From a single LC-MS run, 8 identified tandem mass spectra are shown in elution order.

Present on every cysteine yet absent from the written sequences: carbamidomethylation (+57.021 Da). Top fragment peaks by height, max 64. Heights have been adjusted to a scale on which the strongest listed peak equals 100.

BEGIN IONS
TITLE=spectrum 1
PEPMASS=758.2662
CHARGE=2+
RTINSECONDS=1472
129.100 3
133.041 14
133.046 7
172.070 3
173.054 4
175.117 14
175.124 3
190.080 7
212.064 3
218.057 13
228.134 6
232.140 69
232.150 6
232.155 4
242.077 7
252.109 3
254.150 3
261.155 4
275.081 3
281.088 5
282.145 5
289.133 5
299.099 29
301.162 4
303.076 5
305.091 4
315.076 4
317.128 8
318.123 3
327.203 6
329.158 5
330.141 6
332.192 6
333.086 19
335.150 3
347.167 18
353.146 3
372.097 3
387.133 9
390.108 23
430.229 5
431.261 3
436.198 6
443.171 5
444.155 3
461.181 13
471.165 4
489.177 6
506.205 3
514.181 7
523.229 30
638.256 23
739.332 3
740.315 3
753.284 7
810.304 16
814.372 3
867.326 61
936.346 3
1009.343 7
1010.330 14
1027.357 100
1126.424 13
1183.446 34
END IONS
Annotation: y1 (175.12), y2 (335.15), y3 (436.20), y4 (523.23), y5 (638.26), y6 (753.28), y7 (810.30), y8 (867.33), y9 (1027.36), y9(2+) (514.18), y10 (1126.42), y11 (1183.45), b2 (173.05), b3 (333.09), b4 (390.11), b5 (489.18), y2-NH3 (318.12), y4-NH3 (506.21), y9-H2O (1009.34), y9-NH3 (1010.33), b3-H2O (315.08), b4-H2O (372.10), b5-H2O (471.17), a3 (305.09), a5 (461.18), int(GC) (218.06), int(GCG) (275.08), int(CGV) (317.13)
Proposed sequence: DGCGVCGGDDSTCR (confidence 99%)

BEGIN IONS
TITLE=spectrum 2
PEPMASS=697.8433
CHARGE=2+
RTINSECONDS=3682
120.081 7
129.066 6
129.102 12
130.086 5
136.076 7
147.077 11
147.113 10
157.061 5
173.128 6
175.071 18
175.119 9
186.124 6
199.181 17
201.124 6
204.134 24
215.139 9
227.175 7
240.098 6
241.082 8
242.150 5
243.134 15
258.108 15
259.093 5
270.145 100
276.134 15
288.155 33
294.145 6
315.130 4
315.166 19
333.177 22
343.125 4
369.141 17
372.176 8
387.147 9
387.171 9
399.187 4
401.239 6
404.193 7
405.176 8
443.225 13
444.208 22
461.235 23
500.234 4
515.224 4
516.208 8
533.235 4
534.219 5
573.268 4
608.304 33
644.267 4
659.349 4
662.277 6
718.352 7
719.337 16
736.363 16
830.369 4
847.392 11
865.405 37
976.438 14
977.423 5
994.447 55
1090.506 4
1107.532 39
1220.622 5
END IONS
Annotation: y1 (147.11), y2 (204.13), y3 (333.18), y4 (461.24), y5 (608.30), y6 (736.36), y7 (865.41), y8 (994.45), y9 (1107.53), y10 (1220.62), b2 (175.07), b3 (288.16), b4 (401.24), y1-H2O (129.10), y1-NH3 (130.09), y2-H2O (186.12), y3-H2O (315.17), y4-H2O (443.23), y4-NH3 (444.21), y6-NH3 (719.34), y7-H2O (847.39), y8-H2O (976.44), y8-NH3 (977.42), y9-NH3 (1090.51), b2-H2O (157.06), b3-H2O (270.15), a2 (147.08), int(SL-CO) (173.13), int(LL-CO) (199.18), int(SL) (201.12), int(LE-CO) (215.14), int(LL) (227.18), int(EQ-H2O) (240.10), int(EE-H2O) (241.08), int(LE) (243.13), int(EQ) (258.11), int(EE) (259.09), int(QF) (276.13), int(QQ(+0.98)G) (315.13), int(LEE) (372.18), int(QFQ) (404.19), int(EQF) (405.18), int(LEEQ) (500.23), int(EQFQ) (533.24), int(EEQF) (534.22), imm(F) (120.08)
Proposed sequence: SSLLEEQFQQ(+0.98)GK (confidence 99%)

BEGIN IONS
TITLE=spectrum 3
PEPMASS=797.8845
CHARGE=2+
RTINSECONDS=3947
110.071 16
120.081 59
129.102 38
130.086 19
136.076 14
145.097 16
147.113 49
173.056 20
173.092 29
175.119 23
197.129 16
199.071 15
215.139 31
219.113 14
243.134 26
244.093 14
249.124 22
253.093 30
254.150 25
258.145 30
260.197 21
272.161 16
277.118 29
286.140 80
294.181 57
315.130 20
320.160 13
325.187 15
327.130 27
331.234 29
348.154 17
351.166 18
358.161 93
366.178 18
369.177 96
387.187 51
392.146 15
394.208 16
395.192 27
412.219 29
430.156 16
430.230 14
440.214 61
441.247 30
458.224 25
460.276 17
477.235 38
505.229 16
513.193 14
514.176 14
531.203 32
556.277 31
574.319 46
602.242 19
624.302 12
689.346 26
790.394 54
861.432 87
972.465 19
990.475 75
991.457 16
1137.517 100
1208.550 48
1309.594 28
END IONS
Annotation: y1 (147.11), y2 (260.20), y3 (331.23), y4 (460.28), y5 (574.32), y6 (689.35), y7 (790.39), y8 (861.43), y9 (990.48), b2 (173.06), b3 (286.14), b4 (387.19), b5 (458.22), y1-H2O (129.10), y1-NH3 (130.09), y9-H2O (972.47), b4-H2O (369.18), b5-H2O (440.21), a3 (258.15), a5 (430.23), int(TA-CO) (145.10), int(TA) (173.09), int(LT-H2O) (197.13), int(LT) (215.14), int(AF) (219.11), int(NQ(+0.98)) (244.09), int(FE-CO) (249.12), int(GLT-H2O) (254.15), int(GLT) (272.16), int(FE) (277.12), int(NQ(+0.98)A) (315.13), int(TAF) (320.16), int(AFE) (348.15), int(DNQ(+0.98)A) (430.16), imm(F) (120.08)
Proposed sequence: DGLTAFEATDNQ(+0.98)AIK (confidence 90%); DGLTAFEATDN(+0.98)QAIK (confidence 10%)
Too few site-determining ions to place the modification firmly.

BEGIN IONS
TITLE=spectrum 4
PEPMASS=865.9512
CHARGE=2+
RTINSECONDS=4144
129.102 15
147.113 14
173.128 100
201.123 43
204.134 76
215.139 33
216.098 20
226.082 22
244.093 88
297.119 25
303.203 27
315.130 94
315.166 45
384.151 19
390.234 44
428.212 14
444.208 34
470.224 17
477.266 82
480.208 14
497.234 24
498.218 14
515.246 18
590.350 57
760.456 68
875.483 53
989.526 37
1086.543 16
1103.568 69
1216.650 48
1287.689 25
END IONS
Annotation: y1 (147.11), y2 (204.13), y3 (303.20), y4 (390.23), y5 (477.27), y6 (590.35), y8 (760.46), y9 (875.48), y10 (989.53), y11 (1103.57), y12 (1216.65), y13 (1287.69), b2 (201.12), b3 (315.17), b4 (444.21), b5 (515.25), y1-H2O (129.10), y11-NH3 (1086.54), b5-H2O (497.23), b5-NH3 (498.22), a2 (173.13), int(NE-CO) (216.10), int(NE-H2O) (226.08), int(NE) (244.09), int(NEA-H2O) (297.12), int(NEA) (315.13), int(INEA) (428.21)
Proposed sequence: SINEALNNN(+0.98)GILSSVGK (confidence 99%)

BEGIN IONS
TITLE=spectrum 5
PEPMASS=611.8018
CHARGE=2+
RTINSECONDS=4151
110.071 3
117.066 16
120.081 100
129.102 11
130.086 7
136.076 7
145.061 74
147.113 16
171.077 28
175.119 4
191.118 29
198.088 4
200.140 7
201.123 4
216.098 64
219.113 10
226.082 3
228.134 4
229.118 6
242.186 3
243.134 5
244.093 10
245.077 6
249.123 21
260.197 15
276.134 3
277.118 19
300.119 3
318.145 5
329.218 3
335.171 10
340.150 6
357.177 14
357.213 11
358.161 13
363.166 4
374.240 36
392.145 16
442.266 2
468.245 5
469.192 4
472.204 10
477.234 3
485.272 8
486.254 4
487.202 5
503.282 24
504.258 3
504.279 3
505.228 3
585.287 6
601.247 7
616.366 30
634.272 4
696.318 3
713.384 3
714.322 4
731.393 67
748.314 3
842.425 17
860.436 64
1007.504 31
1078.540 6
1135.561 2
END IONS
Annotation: y1 (147.11), y2 (260.20), y3 (374.24), y4 (503.28), y5 (616.37), y6 (731.39), y7 (860.44), y8 (1007.50), y8(2+) (504.26), y9 (1078.54), y10 (1135.56), b2 (145.06), b3 (216.10), b4 (363.17), y1-H2O (129.10), y1-NH3 (130.09), y2-H2O (242.19), y3-NH3 (357.21), y4-H2O (485.27), y4-NH3 (486.25), y6-H2O (713.38), y7-H2O (842.43), b3-H2O (198.09), a2 (117.07), a4 (335.17), int(AF-CO) (191.12), int(NL-CO) (200.14), int(DL-CO) (201.12), int(AF) (219.11), int(EN-H2O) (226.08), int(NL) (228.13), int(DL) (229.12), int(LE) (243.13), int(EN) (244.09), int(ED) (245.08), int(FE-CO) (249.12), int(GAF) (276.13), int(FE) (277.12), int(EDL-H2O) (340.15), int(LEN) (357.18), int(EDL) (358.16), int(FED) (392.15), int(DLEN) (472.20), int(EDLE) (487.20), int(FEDL) (505.23), imm(F) (120.08)
Proposed sequence: SGAFEDLENLK (confidence 99%)

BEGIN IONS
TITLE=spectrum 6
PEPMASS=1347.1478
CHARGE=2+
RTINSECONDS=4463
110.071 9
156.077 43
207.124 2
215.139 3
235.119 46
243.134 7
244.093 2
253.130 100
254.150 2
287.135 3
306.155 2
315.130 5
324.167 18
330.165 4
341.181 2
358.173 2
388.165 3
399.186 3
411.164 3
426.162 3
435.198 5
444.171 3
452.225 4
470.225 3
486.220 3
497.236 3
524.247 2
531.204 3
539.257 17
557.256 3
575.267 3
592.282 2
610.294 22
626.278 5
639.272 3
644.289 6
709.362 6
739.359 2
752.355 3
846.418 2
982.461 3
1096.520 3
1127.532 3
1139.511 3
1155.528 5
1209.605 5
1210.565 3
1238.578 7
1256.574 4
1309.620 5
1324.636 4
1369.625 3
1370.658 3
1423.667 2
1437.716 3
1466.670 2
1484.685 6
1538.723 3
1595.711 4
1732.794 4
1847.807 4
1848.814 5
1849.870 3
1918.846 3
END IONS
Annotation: y1 (156.08), y2 (253.13), y3 (324.17), y4 (452.23), y5 (539.26), y6 (610.29), y7 (709.36), y10 (1096.52), y11 (1209.61), y12 (1324.64), y13 (1437.72), b2 (243.13), b3 (330.17), b6 (575.27), b9 (846.42), b12 (1155.53), b13 (1256.57), b15 (1484.69), y2-H2O (235.12), y3-H2O (306.16), y4-NH3 (435.20), y6-H2O (592.28), b4-H2O (399.19), b5-H2O (486.22), b6-H2O (557.26), b7-H2O (644.29), b15-H2O (1466.67), a2 (215.14), a12 (1127.53), int(AN(+0.98)G) (244.09), int(ASQ) (287.14), int(ASQA) (358.17), int(LNC) (388.17), int(N(+0.98)GHT) (411.16), imm(H) (110.07)
Proposed sequence: IESSSASLAN(+0.98)GHTLDLNCLVASQAPH (confidence 99%)

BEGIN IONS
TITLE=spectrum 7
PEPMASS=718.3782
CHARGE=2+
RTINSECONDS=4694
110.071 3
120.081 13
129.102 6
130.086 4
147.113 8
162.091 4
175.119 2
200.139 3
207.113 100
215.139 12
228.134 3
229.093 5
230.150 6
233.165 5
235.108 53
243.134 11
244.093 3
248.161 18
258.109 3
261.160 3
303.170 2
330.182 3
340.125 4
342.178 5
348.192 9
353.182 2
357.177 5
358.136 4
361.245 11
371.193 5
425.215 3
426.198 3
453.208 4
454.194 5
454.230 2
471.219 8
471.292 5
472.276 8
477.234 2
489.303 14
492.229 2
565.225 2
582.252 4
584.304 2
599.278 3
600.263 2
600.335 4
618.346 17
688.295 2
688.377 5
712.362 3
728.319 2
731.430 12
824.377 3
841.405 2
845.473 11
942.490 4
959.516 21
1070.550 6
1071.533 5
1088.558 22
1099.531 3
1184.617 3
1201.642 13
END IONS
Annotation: y1 (147.11), y2 (248.16), y3 (361.25), y4 (489.30), y5 (618.35), y6 (731.43), y7 (845.47), y8 (959.52), y9 (1088.56), y10 (1201.64), b2 (235.11), b3 (348.19), b4 (477.23), y1-H2O (129.10), y1-NH3 (130.09), y2-H2O (230.15), y4-H2O (471.29), y4-NH3 (472.28), y5-H2O (600.34), y8-NH3 (942.49), y9-H2O (1070.55), y9-NH3 (1071.53), y10-NH3 (1184.62), b3-H2O (330.18), b6-NH3 (688.30), a2 (207.11), int(NL-CO) (200.14), int(LT) (215.14), int(NL) (228.13), int(NN) (229.09), int(FL-CO) (233.17), int(LE) (243.13), int(EN) (244.09), int(EQ) (258.11), int(FL) (261.16), int(ENN-H2O) (340.13), int(NNL) (342.18), int(LEQ-H2O) (353.18), int(LEN) (357.18), int(ENN) (358.14), int(LEQ) (371.19), int(LENN) (471.22), imm(F) (120.08)
Proposed sequence: SFLENNLEQLTK (confidence 99%)

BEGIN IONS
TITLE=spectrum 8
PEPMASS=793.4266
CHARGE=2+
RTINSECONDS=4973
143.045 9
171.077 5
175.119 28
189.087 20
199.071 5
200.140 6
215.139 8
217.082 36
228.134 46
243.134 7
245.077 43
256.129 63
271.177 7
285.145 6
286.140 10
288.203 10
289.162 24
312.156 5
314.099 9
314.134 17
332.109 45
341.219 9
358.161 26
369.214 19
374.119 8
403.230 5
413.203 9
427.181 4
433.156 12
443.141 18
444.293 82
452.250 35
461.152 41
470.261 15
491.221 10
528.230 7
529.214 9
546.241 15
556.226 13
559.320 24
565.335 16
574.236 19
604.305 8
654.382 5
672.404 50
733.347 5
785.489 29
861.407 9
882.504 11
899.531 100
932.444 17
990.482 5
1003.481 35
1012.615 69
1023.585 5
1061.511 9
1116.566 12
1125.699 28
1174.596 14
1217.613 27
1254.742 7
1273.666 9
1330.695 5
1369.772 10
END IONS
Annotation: y1 (175.12), y2 (288.20), y4 (444.29), y5 (559.32), y6 (672.40), y7 (785.49), y8 (899.53), y9 (1012.62), y10 (1125.70), y11 (1254.74), y12 (1369.77), b2 (217.08), b3 (332.11), b4 (461.15), b5 (574.24), y2-NH3 (271.18), y8-NH3 (882.50), b2-H2O (199.07), b3-H2O (314.10), b4-H2O (443.14), b5-H2O (556.23), a2 (189.09), a4 (433.16), a5 (546.24), int(IN-CO) (200.14), int(EL-CO) (215.14), int(IN) (228.13), int(EL) (243.13), int(ED) (245.08), int(IDG) (286.14), int(LIN) (341.22), int(DEL) (358.16), int(EDE) (374.12), int(ELIN) (470.26)
Proposed sequence: SEDELINIIDGVLR (confidence 99%)

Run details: The sample was obtained from Homo sapiens. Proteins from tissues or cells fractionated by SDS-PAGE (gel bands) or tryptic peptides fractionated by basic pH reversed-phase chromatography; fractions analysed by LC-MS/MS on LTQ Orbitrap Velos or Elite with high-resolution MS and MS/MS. Precursor fragmentation: HCD.